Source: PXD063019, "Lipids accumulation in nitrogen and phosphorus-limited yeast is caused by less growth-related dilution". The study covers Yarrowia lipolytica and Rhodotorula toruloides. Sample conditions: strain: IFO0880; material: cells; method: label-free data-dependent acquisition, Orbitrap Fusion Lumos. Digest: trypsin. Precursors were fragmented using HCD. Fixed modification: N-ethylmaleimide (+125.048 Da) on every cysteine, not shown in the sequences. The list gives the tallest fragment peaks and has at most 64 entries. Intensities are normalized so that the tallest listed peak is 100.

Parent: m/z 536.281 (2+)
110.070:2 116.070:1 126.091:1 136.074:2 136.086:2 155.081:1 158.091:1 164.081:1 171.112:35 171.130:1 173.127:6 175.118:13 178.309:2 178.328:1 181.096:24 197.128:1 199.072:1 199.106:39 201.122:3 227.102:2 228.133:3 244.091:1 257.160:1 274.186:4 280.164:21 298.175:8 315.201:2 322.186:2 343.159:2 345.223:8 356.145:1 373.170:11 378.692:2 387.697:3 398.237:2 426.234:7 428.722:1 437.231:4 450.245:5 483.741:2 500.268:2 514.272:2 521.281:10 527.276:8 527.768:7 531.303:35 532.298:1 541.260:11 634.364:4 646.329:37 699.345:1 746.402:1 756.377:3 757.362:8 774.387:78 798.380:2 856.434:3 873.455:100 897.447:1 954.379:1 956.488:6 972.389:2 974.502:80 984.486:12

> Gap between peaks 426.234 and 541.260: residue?
Peak-to-peak difference 115.026; matches aspartate (D), residue mass 115.027.

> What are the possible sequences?
PTVQDWAVR
Posterior probability: 0.99
Runners-up: none

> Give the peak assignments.
y1+ +R (175.12), y2+ +V (274.19), y3+ +A (345.22), y4+ +W (531.30), y5+ +D (646.33), y6+ +Q (774.39), y6++ (387.70), y7+ +V (873.46), y7++ (437.23), y8+ +T (974.50), b2+ +PT (199.11), b3+ +V (298.18), b4+ +Q (426.23), b5+ +D (541.26), b7+ +WA (798.38), b8+ +V (897.45), y1-NH3+ (158.09), y2-NH3+ (257.16), y4-NH3+ (514.27), y6-H2O+ (756.38), y6-NH3+ (757.36), y6-H2O++ (378.69), y7-NH3+ (856.43), y7-NH3++ (428.72), y8-H2O+ (956.49), b2-H2O+ (181.10), b3-H2O+ (280.16), a2+ (171.11), a4+ (398.24), precursor-H2O++ (527.28), precursor-NH3++ (527.77), internal TV-CO (173.13), internal TV (201.12), internal VQ (228.13), internal QD (244.09), internal VQD (343.16)

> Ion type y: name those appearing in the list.
y1, y2, y3, y4, y5, y6, y7 and y8.

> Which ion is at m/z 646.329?
The peak at m/z 646.329 is assigned to y5+, which represents the last 5 residues (DWAVR), charge 1+.